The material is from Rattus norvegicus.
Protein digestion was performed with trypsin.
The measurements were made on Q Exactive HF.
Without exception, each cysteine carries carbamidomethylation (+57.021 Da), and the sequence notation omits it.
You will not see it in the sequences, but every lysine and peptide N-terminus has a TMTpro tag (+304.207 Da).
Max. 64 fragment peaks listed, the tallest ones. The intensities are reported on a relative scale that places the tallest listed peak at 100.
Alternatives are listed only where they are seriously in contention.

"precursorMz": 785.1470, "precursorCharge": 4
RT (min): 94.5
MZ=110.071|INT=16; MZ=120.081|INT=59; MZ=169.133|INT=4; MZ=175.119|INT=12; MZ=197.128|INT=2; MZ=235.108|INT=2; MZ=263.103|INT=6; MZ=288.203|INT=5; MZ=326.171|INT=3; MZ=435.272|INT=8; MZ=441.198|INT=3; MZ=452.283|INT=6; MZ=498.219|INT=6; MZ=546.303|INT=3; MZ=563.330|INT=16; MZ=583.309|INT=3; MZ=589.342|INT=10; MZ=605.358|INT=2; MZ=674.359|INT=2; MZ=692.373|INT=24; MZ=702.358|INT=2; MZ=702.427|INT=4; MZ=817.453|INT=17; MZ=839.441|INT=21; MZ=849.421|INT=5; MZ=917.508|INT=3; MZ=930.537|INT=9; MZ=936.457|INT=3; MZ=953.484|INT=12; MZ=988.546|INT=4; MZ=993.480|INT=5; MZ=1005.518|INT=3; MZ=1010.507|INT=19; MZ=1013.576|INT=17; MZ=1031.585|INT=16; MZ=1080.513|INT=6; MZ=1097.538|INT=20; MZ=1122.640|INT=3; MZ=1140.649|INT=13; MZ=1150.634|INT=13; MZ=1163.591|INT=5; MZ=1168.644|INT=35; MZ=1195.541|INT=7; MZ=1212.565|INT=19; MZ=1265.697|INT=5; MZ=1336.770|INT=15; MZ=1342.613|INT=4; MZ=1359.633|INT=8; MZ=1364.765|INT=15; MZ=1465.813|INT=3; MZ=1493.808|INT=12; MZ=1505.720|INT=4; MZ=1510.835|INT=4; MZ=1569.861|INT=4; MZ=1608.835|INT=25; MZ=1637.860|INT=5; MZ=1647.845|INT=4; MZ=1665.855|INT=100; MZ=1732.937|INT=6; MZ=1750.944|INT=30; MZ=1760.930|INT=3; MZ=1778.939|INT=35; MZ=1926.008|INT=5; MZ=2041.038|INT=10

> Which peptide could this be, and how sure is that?
FHLDLTHPVEDGIFDSGNFEQFLR
Certainty: 0.99

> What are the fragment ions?
1665.855 [b_12] | 120.081 [immonium F] | 1168.644 [b_7] | 1778.939 [b_13] | 1750.944 [a_13] | 1608.835 [b_11] | 692.373 [y_5] | 839.441 [y_6] | 1097.538 [y_9] | 1010.507 [y_8] | 1212.565 [y_10] | 817.453 [b_4] | 1013.576 [b_6-H2O] | 1031.585 [b_6] | 563.330 [y_4] | 110.071 [immonium H] | 1364.765 [b_9] | 1336.770 [a_9] | 1150.634 [b_7-H2O] | 1140.649 [a_7] | 1493.808 [b_10] | 953.484 [y_7] | 175.119 [y_1] | 589.342 [b_2] | 2041.038 [b_15] | 930.537 [b_5] | 1359.633 [y_11] | 435.272 [y_3] | 1195.541 [y_10-NH3] | 498.219 [int(PVEDG)] | 263.103 [int(FD)] | 1080.513 [y_9-NH3] | 452.283 [b_1] | 1637.860 [a_12] | 1926.008 [b_14] | 993.480 [y_8-NH3] | 1265.697 [b_8] | 288.203 [y_2] | 1647.845 [b_12-H2O] | 169.133 [int(PV-CO)] | 1342.613 [y_11-NH3] | 702.427 [b_3] | 441.198 [int(PVED)] | 936.457 [y_7-NH3] | 1760.930 [b_13-H2O] | 1465.813 [a_10] | 326.171 [int(PVE)] | 546.303 [y_4-NH3] | 674.359 [y_5-H2O] | 197.128 [int(PV)] | 235.108 [int(FD-CO)]